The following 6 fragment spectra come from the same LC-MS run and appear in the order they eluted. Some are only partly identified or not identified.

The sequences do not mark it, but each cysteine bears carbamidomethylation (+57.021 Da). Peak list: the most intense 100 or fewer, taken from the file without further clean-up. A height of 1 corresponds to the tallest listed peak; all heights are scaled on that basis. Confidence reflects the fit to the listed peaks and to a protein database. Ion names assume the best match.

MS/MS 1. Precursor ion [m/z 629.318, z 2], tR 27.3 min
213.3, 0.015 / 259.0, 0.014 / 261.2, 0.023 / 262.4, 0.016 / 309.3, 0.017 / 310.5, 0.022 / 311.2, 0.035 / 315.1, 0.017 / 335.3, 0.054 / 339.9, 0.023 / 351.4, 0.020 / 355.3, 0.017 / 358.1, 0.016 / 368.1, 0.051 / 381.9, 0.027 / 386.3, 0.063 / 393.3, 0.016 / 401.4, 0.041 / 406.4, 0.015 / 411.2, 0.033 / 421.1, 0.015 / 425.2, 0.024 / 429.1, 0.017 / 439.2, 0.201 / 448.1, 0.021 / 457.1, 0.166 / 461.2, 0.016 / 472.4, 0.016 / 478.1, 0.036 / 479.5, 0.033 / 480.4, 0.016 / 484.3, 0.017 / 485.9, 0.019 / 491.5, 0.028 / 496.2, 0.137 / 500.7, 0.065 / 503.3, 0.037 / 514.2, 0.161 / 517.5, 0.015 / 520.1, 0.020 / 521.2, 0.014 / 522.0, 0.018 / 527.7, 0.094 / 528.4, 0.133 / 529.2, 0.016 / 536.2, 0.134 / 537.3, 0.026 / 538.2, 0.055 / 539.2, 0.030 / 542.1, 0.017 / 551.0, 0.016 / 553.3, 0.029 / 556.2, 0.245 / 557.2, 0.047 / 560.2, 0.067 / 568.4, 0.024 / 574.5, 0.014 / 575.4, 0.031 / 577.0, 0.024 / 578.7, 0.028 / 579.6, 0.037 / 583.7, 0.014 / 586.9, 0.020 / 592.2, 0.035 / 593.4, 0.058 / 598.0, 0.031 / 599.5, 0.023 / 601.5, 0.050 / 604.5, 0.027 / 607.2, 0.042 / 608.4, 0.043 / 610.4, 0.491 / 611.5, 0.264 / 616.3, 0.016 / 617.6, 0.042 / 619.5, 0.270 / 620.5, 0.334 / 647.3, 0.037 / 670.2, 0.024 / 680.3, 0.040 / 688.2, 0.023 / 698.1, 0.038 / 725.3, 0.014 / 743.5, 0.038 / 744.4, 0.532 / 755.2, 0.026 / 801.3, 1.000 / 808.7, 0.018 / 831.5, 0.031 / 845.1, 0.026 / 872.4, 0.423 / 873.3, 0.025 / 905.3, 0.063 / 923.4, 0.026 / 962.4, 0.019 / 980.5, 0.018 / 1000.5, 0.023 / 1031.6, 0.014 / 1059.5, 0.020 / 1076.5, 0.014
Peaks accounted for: 335.3 (y3 +GPR(+6.02)), 503.3 (y5 +PA), 560.2 (y6 +G), 647.3 (y7 +S), 744.4 (y8 +P), 801.3 (y9 +G), 872.4 (y10 +A), 1000.5 (y12 +GA), 536.2 (y13++ +A), 386.3 (b5), 457.1 (b6 +A), 514.2 (b7 +G), 755.2 (b10 +PSG), 923.4 (b12 +PA), 261.2 (y2-NH3), 368.1 (b5-H2O), 439.2 (b6-H2O), 496.2 (b7-H2O), 593.4 (b8-H2O), 680.3 (b9-H2O), 905.3 (b12-H2O), 1059.5 (b14-H2O), 527.7 (y13-H2O++ or y13-NH3++), 620.5 (parent-H2O++), 873.3 (y10 isotope)
ID: GEAGAAGPSGPAGPR(+6.02)
P(correct): 99%
Alternative assignments: none close
Share of listed intensity explained: 55%

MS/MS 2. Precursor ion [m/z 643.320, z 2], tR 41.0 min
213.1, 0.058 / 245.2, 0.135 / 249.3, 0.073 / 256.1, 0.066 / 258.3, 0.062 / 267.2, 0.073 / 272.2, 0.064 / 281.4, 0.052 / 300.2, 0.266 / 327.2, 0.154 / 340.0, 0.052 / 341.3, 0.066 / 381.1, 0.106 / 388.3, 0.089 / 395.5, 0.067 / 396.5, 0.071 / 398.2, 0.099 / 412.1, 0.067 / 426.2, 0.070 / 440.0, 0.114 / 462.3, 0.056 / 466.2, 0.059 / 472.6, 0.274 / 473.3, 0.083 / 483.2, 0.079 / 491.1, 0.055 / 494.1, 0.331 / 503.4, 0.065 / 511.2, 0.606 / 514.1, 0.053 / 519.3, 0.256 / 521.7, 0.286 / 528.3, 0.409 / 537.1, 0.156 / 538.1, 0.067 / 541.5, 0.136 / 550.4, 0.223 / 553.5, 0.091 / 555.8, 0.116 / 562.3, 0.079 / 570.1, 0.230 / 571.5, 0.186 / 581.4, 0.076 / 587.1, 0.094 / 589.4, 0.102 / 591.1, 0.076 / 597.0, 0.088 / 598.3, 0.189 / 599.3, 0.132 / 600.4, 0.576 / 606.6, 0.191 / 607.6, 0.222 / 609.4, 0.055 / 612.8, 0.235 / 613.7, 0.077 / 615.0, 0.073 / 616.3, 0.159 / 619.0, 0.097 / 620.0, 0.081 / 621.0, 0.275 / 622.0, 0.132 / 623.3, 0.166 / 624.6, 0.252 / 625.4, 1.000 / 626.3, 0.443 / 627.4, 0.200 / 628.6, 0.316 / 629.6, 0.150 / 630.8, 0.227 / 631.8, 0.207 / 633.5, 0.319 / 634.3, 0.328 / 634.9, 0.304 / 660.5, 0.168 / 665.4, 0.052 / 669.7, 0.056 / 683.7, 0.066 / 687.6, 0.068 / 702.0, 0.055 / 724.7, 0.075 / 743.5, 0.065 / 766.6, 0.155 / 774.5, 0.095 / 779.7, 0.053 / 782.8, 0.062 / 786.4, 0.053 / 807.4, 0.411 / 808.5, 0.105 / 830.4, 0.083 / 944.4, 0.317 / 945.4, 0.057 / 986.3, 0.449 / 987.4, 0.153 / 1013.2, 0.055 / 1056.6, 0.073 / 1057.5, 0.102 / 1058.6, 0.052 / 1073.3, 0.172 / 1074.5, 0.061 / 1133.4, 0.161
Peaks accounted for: 300.2 (y2 +FK(+6.02)), 807.4 (y6), 944.4 (y7 +H), 1073.3 (y8 +E), 213.1 (b2 +LV), 786.4 (b6), 986.3 (b8 +AE), 1133.4 (b9 +F), 483.2 (y4-NH3), 598.3 (a5), 634.3 (parent-H2O++), 808.5 (y6 isotope), 945.4 (y7 isotope), 987.4 (b8 isotope), 1074.5 (y8 isotope)
ID: LVEHFCAEFK(+6.02)
P(correct): 99%
Alternative assignments: none close
Share of listed intensity explained: 18%

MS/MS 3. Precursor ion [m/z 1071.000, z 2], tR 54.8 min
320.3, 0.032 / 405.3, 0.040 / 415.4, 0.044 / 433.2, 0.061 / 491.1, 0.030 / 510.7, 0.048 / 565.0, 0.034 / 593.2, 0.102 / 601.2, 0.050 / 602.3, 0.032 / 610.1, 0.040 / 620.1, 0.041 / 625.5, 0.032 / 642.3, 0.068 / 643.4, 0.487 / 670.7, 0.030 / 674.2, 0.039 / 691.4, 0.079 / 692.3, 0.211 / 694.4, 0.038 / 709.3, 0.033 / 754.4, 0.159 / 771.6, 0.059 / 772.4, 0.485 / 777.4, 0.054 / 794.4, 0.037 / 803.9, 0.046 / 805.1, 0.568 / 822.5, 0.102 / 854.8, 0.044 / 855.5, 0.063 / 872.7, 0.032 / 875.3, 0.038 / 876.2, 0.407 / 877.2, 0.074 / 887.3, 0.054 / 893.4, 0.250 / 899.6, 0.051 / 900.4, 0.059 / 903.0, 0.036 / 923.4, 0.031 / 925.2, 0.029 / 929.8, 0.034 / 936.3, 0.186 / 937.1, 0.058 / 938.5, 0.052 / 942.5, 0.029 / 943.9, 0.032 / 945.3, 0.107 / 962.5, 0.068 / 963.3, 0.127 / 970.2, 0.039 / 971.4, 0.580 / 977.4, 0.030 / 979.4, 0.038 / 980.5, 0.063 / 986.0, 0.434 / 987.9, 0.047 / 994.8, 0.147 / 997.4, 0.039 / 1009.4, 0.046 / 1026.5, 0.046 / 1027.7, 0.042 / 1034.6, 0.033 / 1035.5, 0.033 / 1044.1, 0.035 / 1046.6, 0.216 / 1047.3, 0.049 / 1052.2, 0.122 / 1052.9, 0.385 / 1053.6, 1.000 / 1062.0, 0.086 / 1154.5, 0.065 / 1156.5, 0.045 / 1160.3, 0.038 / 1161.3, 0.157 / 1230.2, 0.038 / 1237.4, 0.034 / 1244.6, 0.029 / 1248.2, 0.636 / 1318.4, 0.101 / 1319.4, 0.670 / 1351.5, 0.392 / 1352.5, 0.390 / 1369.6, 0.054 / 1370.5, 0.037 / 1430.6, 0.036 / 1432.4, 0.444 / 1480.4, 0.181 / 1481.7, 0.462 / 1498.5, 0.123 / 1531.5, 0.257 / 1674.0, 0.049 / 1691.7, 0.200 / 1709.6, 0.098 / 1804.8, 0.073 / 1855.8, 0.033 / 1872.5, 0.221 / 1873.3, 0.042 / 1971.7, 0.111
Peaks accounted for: 643.4 (y5), 772.4 (y6 +E), 887.3 (y7 +D), 1047.3 (y8 +C), 1161.3 (y9 +N), 1248.2 (y10 +S), 1319.4 (y11 +A), 1432.4 (y12 +L), 1531.5 (y13 +V), 1691.7 (y14 +C), 1804.8 (y15 +L), 903.0 (y15++), 971.4 (y16++ +H), 610.1 (b5), 709.3 (b6 +V), 822.5 (b7 +L), 893.4 (b8 +A), 980.5 (b9 +S), 1369.6 (b12 +NCD), 1498.5 (b13 +E), 945.3 (b16++ +PMY), 994.8 (b17++ +V), 754.4 (y6-H2O), 433.2 (b4-NH3), 593.2 (b5-NH3), 692.3 (b6-NH3), 805.1 (b7-NH3), 875.3 (b8-H2O), 876.2 (b8-NH3), 963.3 (b9-NH3), 1237.4 (b11-NH3), 1351.5 (b12-H2O), 1480.4 (b13-H2O), 1709.6 (b15-NH3), 1872.5 (b16-NH3), 936.3 (b16-H2O++), 1971.7 (b17-NH3), 794.4 (a7), 1062.0 (parent-H2O++), 877.2 (b8-NH3 isotope), 1352.5 (b12-H2O isotope), 1370.5 (b12 isotope), 1873.3 (b16-NH3 isotope)
ID: QAHLCVLASNCDEPMYVK(+6.02)
P(correct): 99%
Alternative assignments: none close
Share of listed intensity explained: 64%

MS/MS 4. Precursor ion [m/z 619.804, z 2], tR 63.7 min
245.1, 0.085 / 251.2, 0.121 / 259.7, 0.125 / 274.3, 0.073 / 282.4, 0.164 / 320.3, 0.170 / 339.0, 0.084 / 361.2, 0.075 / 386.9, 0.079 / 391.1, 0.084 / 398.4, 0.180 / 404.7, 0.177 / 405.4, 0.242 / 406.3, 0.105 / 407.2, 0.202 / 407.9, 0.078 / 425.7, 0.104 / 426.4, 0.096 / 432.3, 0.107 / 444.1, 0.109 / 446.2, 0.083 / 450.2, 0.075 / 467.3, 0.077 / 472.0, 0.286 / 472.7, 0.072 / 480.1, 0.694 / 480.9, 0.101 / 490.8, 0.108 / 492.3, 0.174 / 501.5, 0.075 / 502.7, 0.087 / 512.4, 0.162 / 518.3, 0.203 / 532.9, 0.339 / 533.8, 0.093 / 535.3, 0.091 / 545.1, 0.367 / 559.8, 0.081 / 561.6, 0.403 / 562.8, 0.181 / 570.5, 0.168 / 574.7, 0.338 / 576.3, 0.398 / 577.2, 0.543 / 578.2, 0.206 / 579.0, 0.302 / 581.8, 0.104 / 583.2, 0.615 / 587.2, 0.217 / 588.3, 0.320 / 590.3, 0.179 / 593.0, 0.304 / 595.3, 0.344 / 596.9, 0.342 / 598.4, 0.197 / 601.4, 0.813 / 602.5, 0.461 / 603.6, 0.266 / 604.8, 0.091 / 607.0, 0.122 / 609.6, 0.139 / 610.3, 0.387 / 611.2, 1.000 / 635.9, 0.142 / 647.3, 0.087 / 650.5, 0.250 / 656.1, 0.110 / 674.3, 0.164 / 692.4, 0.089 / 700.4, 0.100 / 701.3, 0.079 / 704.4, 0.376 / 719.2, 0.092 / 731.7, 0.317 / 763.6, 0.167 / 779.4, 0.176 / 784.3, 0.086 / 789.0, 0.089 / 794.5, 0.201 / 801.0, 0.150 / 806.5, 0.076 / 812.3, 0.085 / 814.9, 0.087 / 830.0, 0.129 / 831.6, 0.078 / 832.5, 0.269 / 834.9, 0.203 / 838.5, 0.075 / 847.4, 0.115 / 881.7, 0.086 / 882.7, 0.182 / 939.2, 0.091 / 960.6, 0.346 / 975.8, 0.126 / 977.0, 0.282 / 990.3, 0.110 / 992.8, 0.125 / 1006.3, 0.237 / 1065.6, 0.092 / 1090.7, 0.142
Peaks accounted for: no assignments
ID: unknown

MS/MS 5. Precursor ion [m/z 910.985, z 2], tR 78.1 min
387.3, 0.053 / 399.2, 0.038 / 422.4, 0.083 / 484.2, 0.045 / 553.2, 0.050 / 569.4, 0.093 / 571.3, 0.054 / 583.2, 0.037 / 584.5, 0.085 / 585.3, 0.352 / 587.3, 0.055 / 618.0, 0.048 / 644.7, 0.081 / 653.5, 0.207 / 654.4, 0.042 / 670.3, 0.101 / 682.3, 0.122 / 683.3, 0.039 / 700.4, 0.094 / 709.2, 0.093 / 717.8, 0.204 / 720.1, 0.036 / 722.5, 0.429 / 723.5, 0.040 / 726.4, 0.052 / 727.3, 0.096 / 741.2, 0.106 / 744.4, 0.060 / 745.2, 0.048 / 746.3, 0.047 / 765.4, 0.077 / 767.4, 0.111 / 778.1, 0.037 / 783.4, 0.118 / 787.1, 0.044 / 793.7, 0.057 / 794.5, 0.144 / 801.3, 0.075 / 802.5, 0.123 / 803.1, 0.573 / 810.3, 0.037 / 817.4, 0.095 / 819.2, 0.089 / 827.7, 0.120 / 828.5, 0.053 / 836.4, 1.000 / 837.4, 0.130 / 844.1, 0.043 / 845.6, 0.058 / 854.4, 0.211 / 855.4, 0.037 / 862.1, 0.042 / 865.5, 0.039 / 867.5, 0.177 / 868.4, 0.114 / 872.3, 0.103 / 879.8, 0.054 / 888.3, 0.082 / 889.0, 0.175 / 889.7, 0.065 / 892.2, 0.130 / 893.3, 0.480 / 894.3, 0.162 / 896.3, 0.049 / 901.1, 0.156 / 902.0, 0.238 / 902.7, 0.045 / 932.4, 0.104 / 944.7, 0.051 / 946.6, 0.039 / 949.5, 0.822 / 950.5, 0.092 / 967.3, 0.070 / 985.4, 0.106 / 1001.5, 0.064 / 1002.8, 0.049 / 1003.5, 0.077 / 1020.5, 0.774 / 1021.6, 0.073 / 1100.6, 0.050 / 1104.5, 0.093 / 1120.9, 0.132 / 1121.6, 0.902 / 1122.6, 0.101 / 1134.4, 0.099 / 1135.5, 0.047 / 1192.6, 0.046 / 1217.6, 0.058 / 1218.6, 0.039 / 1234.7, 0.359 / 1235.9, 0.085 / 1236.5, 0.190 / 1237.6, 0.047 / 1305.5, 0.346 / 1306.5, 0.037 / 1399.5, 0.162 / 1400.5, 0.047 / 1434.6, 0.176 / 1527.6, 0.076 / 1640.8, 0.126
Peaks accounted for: 585.3 (y4), 722.5 (y5 +H), 836.4 (y6 +N), 949.5 (y7 +L), 1020.5 (y8 +A), 1121.6 (y9 +T), 1234.7 (y10 +L), 1305.5 (y11 +A), 653.5 (y11++), 1434.6 (y12 +E), 717.8 (y12++), 767.4 (y13++ +V), 803.1 (y14++ +A), 387.3 (b4), 587.3 (b6 +EA), 801.3 (b8 +LT), 872.3 (b9 +A), 985.4 (b10 +L), 1236.5 (b12 +NH), 1399.5 (b13 +Y), 1527.6 (b14 +Q), 1640.8 (b15 +I), 932.4 (y7-NH3), 1003.5 (y8-NH3), 1217.6 (y10-NH3), 682.3 (b7-H2O), 783.4 (b8-H2O), 854.4 (b9-H2O), 700.4 (b7 or b13++), 902.0 (parent-H2O++), 683.3 (b7-H2O isotope), 723.5 (y5 isotope), 837.4 (y6 isotope), 855.4 (b9-H2O isotope), 950.5 (y7 isotope), 1021.6 (y8 isotope), 1122.6 (y9 isotope), 1235.9 (y10 isotope), 1237.6 (b12 isotope), 1306.5 (y11 isotope), 1400.5 (b13 isotope)
ID: TDAVEALTALNHYQIR(+6.02)
P(correct): 99%
Alternative assignments: none close
Share of listed intensity explained: 65%

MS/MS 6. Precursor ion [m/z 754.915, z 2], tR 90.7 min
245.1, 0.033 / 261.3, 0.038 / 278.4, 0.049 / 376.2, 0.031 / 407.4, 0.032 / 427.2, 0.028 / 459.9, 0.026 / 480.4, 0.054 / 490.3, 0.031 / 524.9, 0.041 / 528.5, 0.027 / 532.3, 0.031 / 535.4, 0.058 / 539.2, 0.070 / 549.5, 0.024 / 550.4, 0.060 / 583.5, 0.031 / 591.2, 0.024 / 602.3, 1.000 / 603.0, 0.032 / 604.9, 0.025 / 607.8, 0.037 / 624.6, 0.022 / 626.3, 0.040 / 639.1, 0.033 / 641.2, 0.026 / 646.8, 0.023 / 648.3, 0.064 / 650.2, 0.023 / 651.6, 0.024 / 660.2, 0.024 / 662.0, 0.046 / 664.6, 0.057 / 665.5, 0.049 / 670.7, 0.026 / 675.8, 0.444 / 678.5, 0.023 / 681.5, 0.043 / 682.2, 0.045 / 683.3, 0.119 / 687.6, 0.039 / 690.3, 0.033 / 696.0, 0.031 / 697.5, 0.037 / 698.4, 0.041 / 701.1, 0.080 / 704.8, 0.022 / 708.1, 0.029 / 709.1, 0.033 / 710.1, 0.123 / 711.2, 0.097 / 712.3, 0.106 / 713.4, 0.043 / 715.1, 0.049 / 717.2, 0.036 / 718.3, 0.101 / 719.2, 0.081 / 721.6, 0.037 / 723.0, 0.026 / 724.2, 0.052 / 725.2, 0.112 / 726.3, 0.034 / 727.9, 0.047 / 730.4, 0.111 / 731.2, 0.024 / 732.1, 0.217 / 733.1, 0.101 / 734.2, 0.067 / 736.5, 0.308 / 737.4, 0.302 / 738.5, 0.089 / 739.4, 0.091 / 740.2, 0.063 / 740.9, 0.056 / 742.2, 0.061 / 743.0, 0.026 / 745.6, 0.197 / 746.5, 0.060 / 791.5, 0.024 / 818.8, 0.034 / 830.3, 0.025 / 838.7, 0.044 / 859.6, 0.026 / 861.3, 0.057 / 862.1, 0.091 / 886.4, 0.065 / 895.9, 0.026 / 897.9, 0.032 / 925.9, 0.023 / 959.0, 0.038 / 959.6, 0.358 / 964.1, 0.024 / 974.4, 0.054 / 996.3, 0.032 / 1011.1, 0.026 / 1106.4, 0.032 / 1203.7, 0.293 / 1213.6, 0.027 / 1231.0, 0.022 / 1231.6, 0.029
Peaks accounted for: 535.4 (y4), 648.3 (y5 +L), 959.6 (y8 +PIT), 1203.7 (y10 +PF), 602.3 (y10++), 675.8 (y11++ +F), 861.3 (b8), 974.4 (b9 +L), 1231.6 (b11 +QE), 532.3 (b5-H2O), 1213.6 (b11-H2O)
ID: SAFPFPITLQEPR(+6.02)
P(correct): 99%
Alternative assignments: none close
Share of listed intensity explained: 33%

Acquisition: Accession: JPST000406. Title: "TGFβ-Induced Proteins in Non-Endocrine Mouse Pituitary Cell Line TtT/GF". Taxon: Mus musculus. Conditions of this sample: strain: TtT/GF; material: cultured cells; silac mix: vehicle (light) and TGFβ (heavy); fraction: fraction 9. The protease used was trypsin. Note that the instrument was LTQ Orbitrap. The fragment scans are low resolution (about ±0.5 m/z).